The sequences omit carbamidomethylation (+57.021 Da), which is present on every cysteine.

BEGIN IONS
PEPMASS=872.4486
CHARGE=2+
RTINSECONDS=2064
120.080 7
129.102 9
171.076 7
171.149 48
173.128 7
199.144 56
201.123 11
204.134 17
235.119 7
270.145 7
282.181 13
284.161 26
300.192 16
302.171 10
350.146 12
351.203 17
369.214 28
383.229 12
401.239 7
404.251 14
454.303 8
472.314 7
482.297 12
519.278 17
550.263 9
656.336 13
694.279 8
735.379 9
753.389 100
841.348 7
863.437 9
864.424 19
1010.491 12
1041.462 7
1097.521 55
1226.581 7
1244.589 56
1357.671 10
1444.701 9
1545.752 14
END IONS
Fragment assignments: 204.134 y2 | 404.251 y4 | 519.278 y5 | 656.336 y6 | 753.389 y7 | 1010.491 y9 | 1097.521 y10 | 1244.589 y11 | 1357.671 y12 | 1444.701 y13 | 1545.752 y14 | 199.144 b2 | 300.192 b3 | 129.102 y1-H2O | 735.379 y7-H2O | 864.424 y8-NH3 | 1226.581 y11-H2O | 282.181 b3-H2O | 369.214 b4-H2O | 482.297 b5-H2O | 171.149 a2 | 173.128 VT-CO internal | 201.123 VT internal | 235.119 PH internal | 284.161 TSL-H2O internal | 302.171 TSL internal | 350.146 PHD internal | 401.239 VTSL internal | 550.263 PHDSL internal | 120.080 Imm-F
Top candidate: VVTSLFSEQPHDSLGK [99%]
Modified residues: none; Mass error: -0.7 ppm; Intensity explained: 88%; Bonds covered: 11 of 15; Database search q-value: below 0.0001; Precursor neutral mass: 1742.883 Da; Order not shown by the fragments: E8-Q9, S13-L14, G15-K16

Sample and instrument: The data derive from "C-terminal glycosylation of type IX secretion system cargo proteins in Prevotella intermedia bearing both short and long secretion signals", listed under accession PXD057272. Origin (species): Prevotella intermedia ATCC 25611 = DSM 20706. The digestion used trypsin. The instrument in this experiment was Orbitrap Fusion Lumos.